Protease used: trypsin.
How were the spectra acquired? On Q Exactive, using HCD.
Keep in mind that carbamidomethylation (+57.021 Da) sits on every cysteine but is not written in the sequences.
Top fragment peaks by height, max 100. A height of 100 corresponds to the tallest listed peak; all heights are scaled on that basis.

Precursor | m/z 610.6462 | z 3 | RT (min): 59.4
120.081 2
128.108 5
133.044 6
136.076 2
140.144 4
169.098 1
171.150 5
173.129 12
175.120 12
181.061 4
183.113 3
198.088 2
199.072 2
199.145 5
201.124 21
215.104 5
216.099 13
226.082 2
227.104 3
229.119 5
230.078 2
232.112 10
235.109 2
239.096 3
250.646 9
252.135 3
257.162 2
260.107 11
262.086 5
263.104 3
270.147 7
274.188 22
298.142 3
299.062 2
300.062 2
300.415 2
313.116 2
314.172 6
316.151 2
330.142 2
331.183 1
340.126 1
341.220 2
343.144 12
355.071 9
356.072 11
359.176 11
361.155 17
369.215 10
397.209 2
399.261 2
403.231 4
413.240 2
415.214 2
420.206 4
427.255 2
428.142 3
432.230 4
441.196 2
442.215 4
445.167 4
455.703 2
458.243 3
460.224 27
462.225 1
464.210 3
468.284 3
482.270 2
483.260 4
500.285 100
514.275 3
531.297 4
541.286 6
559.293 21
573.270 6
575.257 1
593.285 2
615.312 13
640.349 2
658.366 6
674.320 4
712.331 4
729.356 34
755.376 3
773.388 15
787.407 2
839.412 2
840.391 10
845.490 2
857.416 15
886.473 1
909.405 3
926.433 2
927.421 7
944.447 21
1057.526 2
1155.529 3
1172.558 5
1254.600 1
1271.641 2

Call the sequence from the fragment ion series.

The precursor at m/z 610.6462 with charge 3+ has a neutral mass of 1828.917 Da.

y series from the C-terminal end, starting value H2O + H+ (19.018):
y1 175.120: +156.102 = R
y2 274.188: +99.068 = V
y3 403.231: +129.043 = E
y4 500.285: +97.054 = P
y5 615.312: +115.027 = D
y6 729.356: +114.044 = N
y7 857.416: +128.060 = Q
y8 944.447: +87.031 = S
y9 1057.526: +113.079 = L/I
y10 1172.558: +115.032 = D
From: last y ion; to: whole peptide (MH+); difference: 657.37 = a stretch of undetermined residues

b ions: N-terminus first, starting mass one proton (1.007):
b2 201.124: +200.117 = a gap that may be L/I + S, or T + V (this step gives no order)
b3 361.155: +160.031 = C(+57.02)
b4 460.224: +99.069 = V
b5 559.293: +99.069 = V
b6 658.366: +99.073 = V
b7 773.388: +115.022 = D
b8 886.473: +113.085 = L/I

What the steps support is (200.117 Da)CVVVDLSQNDPEVR; they leave the rest open. Read L as L or I.

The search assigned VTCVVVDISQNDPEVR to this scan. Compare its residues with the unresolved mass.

The gap of 200.117 is VT, calculated 200.116.
Peptide mass: 1828.899 Da (calculated).

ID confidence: 0.99
What each peak is: 175.120 is y_1 +R | 274.188 is y_2 +V | 403.231 is y_3 +E | 500.285 is y_4 +P | 250.646 is y_4(2+) | 615.312 is y_5 +D | 729.356 is y_6 +N | 857.416 is y_7 +Q | 944.447 is y_8 +S | 1057.526 is y_9 +I | 1172.558 is y_10 +D | 201.124 is b_2 +VT | 361.155 is b_3 +C | 460.224 is b_4 +V | 559.293 is b_5 +V | 658.366 is b_6 +V | 773.388 is b_7 +D | 886.473 is b_8 +I | 257.162 is y_2-17 | 482.270 is y_4-18 | 483.260 is y_4-17 | 712.331 is y_6-17 | 839.412 is y_7-18 | 840.391 is y_7-17 | 420.206 is y_7-18(2+) | 926.433 is y_8-18 | 927.421 is y_8-17 | 464.210 is y_8-17(2+) | 1155.529 is y_10-17 | 1254.600 is y_11-17 | 183.113 is b_2-18 | 343.144 is b_3-18 | 442.215 is b_4-18 | 541.286 is b_5-18 | 640.349 is b_6-18 | 755.376 is b_7-18 | 173.129 is a_2 | 432.230 is a_4 | 531.297 is a_5 | 171.150 is internal VV-28 | 198.088 is internal SQ-18 | 199.145 is internal VV | 215.104 is internal VD | 216.099 is internal SQ | 227.104 is internal PE | 229.119 is internal DI | 230.078 is internal ND | 232.112 is internal CV-28 | 260.107 is internal CV | 262.086 is internal TC | 298.142 is internal DIS-18 | 314.172 is internal VVD | 316.151 is internal DIS | 330.142 is internal SQN | 359.176 is internal CVV | 413.240 is internal VVVD | 427.255 is internal VVDI | 441.196 is internal DPEV | 445.167 is internal SQND | 458.243 is internal CVVV | 133.044 is C(cam) immonium